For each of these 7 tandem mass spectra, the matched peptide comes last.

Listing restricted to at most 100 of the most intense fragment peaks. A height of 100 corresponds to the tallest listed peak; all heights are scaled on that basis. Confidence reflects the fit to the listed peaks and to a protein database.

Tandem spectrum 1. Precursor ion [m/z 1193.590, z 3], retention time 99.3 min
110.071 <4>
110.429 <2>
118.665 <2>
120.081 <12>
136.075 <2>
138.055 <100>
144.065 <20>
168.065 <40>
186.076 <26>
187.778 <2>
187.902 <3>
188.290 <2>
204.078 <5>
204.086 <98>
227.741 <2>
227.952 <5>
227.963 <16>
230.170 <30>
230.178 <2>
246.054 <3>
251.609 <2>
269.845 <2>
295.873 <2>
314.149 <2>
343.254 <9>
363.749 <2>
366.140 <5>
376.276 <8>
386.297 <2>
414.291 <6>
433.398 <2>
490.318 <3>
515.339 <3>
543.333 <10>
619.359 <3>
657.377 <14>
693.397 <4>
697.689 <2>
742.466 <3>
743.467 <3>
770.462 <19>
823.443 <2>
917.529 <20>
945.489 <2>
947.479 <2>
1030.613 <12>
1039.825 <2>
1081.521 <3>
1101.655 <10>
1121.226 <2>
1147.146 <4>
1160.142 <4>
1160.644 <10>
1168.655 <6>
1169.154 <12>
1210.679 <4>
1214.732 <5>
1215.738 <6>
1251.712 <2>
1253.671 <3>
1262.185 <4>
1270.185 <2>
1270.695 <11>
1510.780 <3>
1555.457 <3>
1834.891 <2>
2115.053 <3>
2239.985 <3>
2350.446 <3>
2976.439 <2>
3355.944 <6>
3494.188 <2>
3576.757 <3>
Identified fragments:
  376.276 y1 +K(+229.16)
  490.318 y2 +N
  619.359 y3 +E
  343.254 b1 +(+229.16)-L
  414.291 b2 +A
  543.333 b3 +E
  657.377 b4 +N
  770.462 b5 +L
  917.529 b6 +F
  1030.613 b7 +I
  1101.655 b8 +A
  1214.732 b9 +L
  386.297 a2
  515.339 a3
  742.466 a5
  138.055 HexNAc fragment oxonium
  144.065 HexNAc fragment oxonium
  168.065 HexNAc-2H2O oxonium
  186.076 HexNAc-H2O oxonium
  204.086 HexNAc oxonium
  366.140 HexHexNAc oxonium
  1168.655 Y0^2+
  1270.185 Y1^2+
  120.081 immonium F
  230.170 intact tag
  1169.154 Y0^2+ M+1
  1215.738 b9 M+1
Best match: (+229.16)-LAENLFIALNNFQENK(+229.16) carrying about 1241 Da of N-glycan of unsettled composition, taking the precursor as the M+1 isotope peak, 0.90

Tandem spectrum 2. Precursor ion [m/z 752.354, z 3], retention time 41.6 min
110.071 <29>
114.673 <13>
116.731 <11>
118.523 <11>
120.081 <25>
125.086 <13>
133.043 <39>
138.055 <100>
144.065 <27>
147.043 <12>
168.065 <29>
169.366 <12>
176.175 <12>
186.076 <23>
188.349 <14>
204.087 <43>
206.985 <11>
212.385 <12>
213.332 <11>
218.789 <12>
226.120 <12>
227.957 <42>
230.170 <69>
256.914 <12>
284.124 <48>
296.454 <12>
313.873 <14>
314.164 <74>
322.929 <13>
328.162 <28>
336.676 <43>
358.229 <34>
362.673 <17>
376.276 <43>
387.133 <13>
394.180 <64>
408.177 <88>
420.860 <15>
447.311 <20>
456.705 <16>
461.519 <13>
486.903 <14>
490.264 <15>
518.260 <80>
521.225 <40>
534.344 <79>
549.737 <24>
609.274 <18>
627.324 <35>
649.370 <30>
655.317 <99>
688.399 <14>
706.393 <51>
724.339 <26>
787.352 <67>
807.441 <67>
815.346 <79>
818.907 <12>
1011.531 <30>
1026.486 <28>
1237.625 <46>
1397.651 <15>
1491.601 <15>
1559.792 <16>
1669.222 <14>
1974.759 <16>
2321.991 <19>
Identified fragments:
  376.276 y1 +K(+229.16)
  447.311 y2 +A
  534.344 y3 +S
  649.370 y4 +D
  706.393 y5 +G
  807.441 y6 +T
  1011.531 y8 +GF
  1237.625 y10 +PE
  1397.651 y11 +C(+57.02)
  358.229 b1 +(+229.16)-Q
  518.260 b2 +C(+57.02)
  655.317 b3 +H
  328.162 b3^2+
  815.346 b4 +C(+57.02)
  408.177 b4^2+
  456.705 b5^2+ +P
  521.225 b6^2+ +E
  549.737 b7^2+ +G
  490.264 a2
  627.324 a3
  787.352 a4
  138.055 HexNAc fragment oxonium
  144.065 HexNAc fragment oxonium
  168.065 HexNAc-2H2O oxonium
  186.076 HexNAc-H2O oxonium
  204.087 HexNAc oxonium
  1026.486 Y0^2+
  284.124 internal-PEG
  387.133 internal-C(+57.02)PE
  110.071 immonium H
  120.081 immonium F
  133.043 immonium C(cam)
  230.170 intact tag
Best match: (+229.16)-QC(+57.02)HC(+57.02)PEGFTGDSAK(+229.16) with O-linked sugar of composition HexNAc1 (+203.079 Da) (unlocalised), 0.90

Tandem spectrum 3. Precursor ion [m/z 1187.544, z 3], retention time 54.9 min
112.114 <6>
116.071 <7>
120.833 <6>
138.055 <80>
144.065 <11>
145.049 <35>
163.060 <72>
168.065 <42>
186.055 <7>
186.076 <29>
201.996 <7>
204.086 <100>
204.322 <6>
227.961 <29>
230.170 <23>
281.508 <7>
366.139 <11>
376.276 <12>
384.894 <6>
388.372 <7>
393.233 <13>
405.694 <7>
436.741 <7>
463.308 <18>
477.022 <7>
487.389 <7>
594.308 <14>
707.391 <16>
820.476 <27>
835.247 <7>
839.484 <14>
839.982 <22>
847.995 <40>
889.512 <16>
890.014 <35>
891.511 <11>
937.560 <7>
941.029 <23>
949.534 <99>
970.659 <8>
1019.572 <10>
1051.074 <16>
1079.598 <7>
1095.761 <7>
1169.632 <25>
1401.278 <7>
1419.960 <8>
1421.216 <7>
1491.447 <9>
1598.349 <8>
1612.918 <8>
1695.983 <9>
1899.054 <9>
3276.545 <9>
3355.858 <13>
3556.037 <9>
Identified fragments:
  376.276 y1 +K(+229.16)
  463.308 y2 +S
  393.233 b1 +(+229.16)-Y
  594.308 b3 +SN
  707.391 b4 +L
  820.476 b5 +I
  891.511 b6 +A
  1019.572 b7 +Q
  138.055 HexNAc fragment oxonium
  144.065 HexNAc fragment oxonium
  168.065 HexNAc-2H2O oxonium
  186.076 HexNAc-H2O oxonium
  204.086 HexNAc oxonium
  366.139 HexHexNAc oxonium
  847.995 Y0^2+
  949.534 Y1^2+
  1051.074 Y2^2+
  230.170 intact tag
Best match: (+229.16)-YSNLIAQN(+1864.63)VSK(+229.16) as its M+1 isotope, 0.90
Modifications: a TMT 6/10/11-plex tag on the N-terminus, an N-glycan of composition HexNAc2Hex9 on N8 and a TMT 6/10/11-plex tag on K11
Chemical formula: C140[13C]8H245N19[15N]2O77

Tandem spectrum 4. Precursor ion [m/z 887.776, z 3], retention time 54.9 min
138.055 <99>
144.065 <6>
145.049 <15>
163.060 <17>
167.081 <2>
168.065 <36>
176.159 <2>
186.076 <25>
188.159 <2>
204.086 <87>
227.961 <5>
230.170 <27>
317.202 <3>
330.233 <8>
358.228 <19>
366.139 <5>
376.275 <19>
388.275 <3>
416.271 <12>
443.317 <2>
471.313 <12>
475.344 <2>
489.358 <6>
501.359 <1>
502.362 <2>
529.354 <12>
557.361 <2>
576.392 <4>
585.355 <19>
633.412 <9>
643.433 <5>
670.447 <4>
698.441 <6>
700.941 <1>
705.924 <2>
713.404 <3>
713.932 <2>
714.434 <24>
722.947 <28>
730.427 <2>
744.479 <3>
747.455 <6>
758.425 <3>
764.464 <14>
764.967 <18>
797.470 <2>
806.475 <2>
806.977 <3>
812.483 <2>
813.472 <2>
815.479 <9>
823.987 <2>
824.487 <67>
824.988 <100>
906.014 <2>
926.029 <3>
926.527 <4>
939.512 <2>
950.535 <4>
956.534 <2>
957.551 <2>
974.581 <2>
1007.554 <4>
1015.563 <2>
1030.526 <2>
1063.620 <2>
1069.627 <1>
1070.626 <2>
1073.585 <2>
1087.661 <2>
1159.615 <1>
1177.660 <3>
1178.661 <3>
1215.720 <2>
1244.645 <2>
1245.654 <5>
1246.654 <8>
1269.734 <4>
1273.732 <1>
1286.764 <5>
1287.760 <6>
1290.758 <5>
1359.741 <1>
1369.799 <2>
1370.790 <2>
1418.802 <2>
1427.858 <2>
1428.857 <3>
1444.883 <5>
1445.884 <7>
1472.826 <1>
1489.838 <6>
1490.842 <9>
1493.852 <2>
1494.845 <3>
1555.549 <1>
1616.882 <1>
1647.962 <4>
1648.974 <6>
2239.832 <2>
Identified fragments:
  376.275 y1 +K(+229.16)
  489.358 y2 +L
  576.392 y3 +S
  633.412 y4 +G
  747.455 y5 +N
  974.581 y7 +NI
  1087.661 y8 +L
  358.228 b1 +(+229.16)-Q
  471.313 b2 +L
  585.355 b3 +N
  698.441 b4 +I
  812.483 b5 +N
  956.534 b7 +GS
  1069.627 b8 +L
  730.427 y5-NH3
  957.551 y7-NH3
  939.512 b7-NH3
  330.233 a1
  443.317 a2
  557.361 a3
  670.447 a4
  138.055 HexNAc fragment oxonium
  144.065 HexNAc fragment oxonium
  168.065 HexNAc-2H2O oxonium
  186.076 HexNAc-H2O oxonium
  204.086 HexNAc oxonium
  366.139 HexHexNAc oxonium
  722.947 Y0^2+
  824.487 Y1^2+
  926.029 Y2^2+
  1444.883 Y0
  1647.962 Y1
  230.170 intact tag
  824.988 Y1^2+ M+1
  926.527 Y2^2+ M+1
  1070.626 b8 M+1
  1445.884 Y0 M+1
  1648.974 Y1 M+1
Best match: (+229.16)-QLNIN(+1216.42)GSLK(+229.16), 0.90
Modifications: a TMT 6/10/11-plex tag on the N-terminus, an N-glycan of composition HexNAc2Hex5 on N5 and a TMT 6/10/11-plex tag on K9
Chemical formula: C104[13C]8H191N17[15N]2O53

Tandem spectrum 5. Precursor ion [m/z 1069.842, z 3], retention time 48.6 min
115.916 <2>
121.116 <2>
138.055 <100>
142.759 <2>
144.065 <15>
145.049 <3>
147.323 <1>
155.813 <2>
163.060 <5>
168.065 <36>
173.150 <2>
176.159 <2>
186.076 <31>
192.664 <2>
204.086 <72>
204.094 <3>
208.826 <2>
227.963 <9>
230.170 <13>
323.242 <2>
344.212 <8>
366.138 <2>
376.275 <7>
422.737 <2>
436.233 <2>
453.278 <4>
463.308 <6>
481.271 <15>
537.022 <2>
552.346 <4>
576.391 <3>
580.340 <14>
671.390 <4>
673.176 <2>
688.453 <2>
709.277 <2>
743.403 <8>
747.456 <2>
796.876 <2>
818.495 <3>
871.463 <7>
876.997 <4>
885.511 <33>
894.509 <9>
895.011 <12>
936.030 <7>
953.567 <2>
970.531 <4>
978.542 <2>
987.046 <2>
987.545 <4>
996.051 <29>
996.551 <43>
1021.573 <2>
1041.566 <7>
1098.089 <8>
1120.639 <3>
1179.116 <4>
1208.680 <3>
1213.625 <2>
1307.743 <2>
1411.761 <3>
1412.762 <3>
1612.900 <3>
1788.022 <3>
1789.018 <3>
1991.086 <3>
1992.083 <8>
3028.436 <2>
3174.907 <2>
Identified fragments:
  376.275 y1 +K(+229.16)
  463.308 y2 +S
  576.391 y3 +L
  747.456 y5 +GN
  818.495 y6 +A
  1208.680 y9 +YQV
  1307.743 y10 +V
  344.212 b1 +(+229.16)-N
  481.271 b2 +H
  580.340 b3 +V
  743.403 b4 +Y
  871.463 b5 +Q
  436.233 b5^2+
  970.531 b6 +V
  1041.566 b7 +A
  453.278 a2
  552.346 a3
  138.055 HexNAc fragment oxonium
  144.065 HexNAc fragment oxonium
  168.065 HexNAc-2H2O oxonium
  186.076 HexNAc-H2O oxonium
  204.086 HexNAc oxonium
  366.138 HexHexNAc oxonium
  894.509 Y0^2+
  996.051 Y1^2+
  1788.022 Y0
  1991.086 Y1
  230.170 intact tag
  895.011 Y0^2+ M+1
  996.551 Y1^2+ M+1
  1789.018 Y0 M+1
  1992.083 Y1 M+1
Best match: (+229.16)-NHVYQVAGN(+1419.50)LSK(+229.16), 0.90
Modifications: a TMT 6/10/11-plex tag on the N-terminus, an N-glycan of composition HexNAc3Hex5 on N9 and a TMT 6/10/11-plex tag on K12
Chemical formula: C128[13C]8H221N23[15N]2O62

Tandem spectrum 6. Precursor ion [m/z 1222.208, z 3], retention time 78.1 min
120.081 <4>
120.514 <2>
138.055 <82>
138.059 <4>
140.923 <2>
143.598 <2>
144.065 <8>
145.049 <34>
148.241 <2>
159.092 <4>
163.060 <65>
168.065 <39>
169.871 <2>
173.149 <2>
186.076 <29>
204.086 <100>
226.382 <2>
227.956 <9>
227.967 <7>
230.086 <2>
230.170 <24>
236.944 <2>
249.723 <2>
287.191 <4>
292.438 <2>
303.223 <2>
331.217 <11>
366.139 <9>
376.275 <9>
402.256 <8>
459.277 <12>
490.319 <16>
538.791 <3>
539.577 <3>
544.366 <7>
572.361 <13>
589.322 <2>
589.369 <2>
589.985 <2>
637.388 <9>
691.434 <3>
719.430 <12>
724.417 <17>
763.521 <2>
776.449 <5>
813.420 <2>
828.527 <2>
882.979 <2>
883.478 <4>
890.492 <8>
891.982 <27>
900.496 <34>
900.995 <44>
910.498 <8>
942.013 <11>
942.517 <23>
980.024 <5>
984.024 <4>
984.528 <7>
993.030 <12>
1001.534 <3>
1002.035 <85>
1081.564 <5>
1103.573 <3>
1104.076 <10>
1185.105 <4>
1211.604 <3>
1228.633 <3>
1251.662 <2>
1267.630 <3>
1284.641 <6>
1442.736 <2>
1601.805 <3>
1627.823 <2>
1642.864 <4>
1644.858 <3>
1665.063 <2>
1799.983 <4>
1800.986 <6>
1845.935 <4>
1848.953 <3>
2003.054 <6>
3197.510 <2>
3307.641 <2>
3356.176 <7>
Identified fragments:
  376.275 y1 +K(+229.16)
  490.319 y2 +N
  637.388 y3 +F
  724.417 y4 +S
  910.498 y5 +W
  1081.564 y7 +GN
  1228.633 y8 +F
  331.217 b1 +(+229.16)-T
  402.256 b2 +A
  459.277 b3 +G
  572.361 b4 +L
  719.430 b5 +F
  776.449 b6 +G
  890.492 b7 +N
  1211.604 y8-NH3
  303.223 a1
  544.366 a4
  691.434 a5
  138.055 HexNAc fragment oxonium
  144.065 HexNAc fragment oxonium
  168.065 HexNAc-2H2O oxonium
  186.076 HexNAc-H2O oxonium
  204.086 HexNAc oxonium
  366.139 HexHexNAc oxonium
  900.496 Y0^2+
  1002.035 Y1^2+
  1103.573 Y2^2+
  1799.983 Y0
  2003.054 Y1
  120.081 immonium F
  159.092 immonium W
  230.170 intact tag
  900.995 Y0^2+ M+1
  1800.986 Y0 M+1
Best match: (+229.16)-TAGLFGN(+1864.63)WSFNK(+229.16), 0.90
Modifications: a TMT 6/10/11-plex tag on the N-terminus, an N-glycan of composition HexNAc2Hex9 on N7 and a TMT 6/10/11-plex tag on K12
Chemical formula: C149[13C]8H244N20[15N]2O76

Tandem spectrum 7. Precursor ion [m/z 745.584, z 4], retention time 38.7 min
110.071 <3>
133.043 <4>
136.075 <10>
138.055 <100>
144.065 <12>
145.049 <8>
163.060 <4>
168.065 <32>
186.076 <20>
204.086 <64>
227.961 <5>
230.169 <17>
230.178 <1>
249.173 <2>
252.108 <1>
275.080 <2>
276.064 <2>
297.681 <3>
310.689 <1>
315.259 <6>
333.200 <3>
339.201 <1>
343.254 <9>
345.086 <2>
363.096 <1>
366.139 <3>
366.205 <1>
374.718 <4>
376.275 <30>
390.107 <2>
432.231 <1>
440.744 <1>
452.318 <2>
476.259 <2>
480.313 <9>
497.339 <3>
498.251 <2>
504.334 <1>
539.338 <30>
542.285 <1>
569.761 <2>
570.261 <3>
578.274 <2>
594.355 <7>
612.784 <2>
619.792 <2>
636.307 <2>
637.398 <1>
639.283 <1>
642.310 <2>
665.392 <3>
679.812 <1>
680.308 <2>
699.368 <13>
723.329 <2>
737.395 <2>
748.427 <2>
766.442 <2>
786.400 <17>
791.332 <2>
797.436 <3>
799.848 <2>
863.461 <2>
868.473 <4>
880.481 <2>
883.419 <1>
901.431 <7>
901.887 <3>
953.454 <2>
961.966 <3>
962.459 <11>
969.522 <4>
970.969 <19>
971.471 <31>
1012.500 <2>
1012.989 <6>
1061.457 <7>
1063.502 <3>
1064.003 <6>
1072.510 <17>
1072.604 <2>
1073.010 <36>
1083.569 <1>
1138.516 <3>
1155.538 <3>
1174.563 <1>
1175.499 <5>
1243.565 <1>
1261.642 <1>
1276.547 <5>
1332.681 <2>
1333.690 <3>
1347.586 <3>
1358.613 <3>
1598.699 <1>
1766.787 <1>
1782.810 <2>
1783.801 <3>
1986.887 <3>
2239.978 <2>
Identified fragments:
  376.275 y1 +K(+229.16)
  539.338 y2 +Y
  699.368 y3 +C(+57.02)
  786.400 y4 +S
  901.431 y5 +D
  1061.457 y6 +C(+57.02)
  1175.499 y7 +N
  1276.547 y8 +T
  1347.586 y9 +A
  1598.699 y11 +HN
  799.848 y11^2+
  343.254 b1 +(+229.16)-I
  480.313 b2 +H
  594.355 b3 +N
  297.681 b3^2+
  665.392 b4 +A
  333.200 b4^2+
  766.442 b5 +T
  880.481 b6 +N
  440.744 b6^2+
  1155.538 b8 +C(+57.02)D
  578.274 b8^2+
  883.419 y5-H2O
  791.332 y11-NH3^2+
  748.427 b5-H2O
  374.718 b5-H2O^2+
  863.461 b6-NH3
  432.231 b6-NH3^2+
  1138.516 b8-NH3
  569.761 b8-NH3^2+
  612.784 b9-H2O^2+
  315.259 a1
  452.318 a2
  637.398 a4
  138.055 HexNAc fragment oxonium
  144.065 HexNAc fragment oxonium
  168.065 HexNAc-2H2O oxonium
  186.076 HexNAc-H2O oxonium
  204.086 HexNAc oxonium
  366.139 HexHexNAc oxonium
  970.969 Y0^2+
  1072.510 Y1^2+
  252.108 internal-HN
  275.080 internal-NC(+57.02)
  276.064 internal-C(+57.02)D
  345.086 internal-C(+57.02)DS-H2O
  363.096 internal-C(+57.02)DS
  390.107 internal-NC(+57.02)D
  110.071 immonium H
  133.043 immonium C(cam)
  136.075 immonium Y
  230.169 intact tag
  570.261 b8-NH3^2+ M+1
  971.471 Y0^2+ M+1
  1073.010 Y1^2+ M+1
Best match: (+229.16)-IHNATNC(+57.02)DSC(+57.02)YK(+229.16) with an N-glycan of about 1038 Da, composition not settled, 0.90

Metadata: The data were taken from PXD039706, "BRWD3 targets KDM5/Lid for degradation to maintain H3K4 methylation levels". Derived from Drosophila melanogaster. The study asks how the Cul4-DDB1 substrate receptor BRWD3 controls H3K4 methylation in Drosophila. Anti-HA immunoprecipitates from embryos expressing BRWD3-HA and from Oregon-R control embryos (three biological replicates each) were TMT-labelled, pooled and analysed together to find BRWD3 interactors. Sample conditions: material: embryos; time: 18-24 h after egg laying; extract: anti-HA immunoprecipitation; mixed conditions: BRWD3-HA IP and Oregon-R control IP, 3 replicates each. Protease: trypsin. Instrument: Orbitrap Fusion, HCD.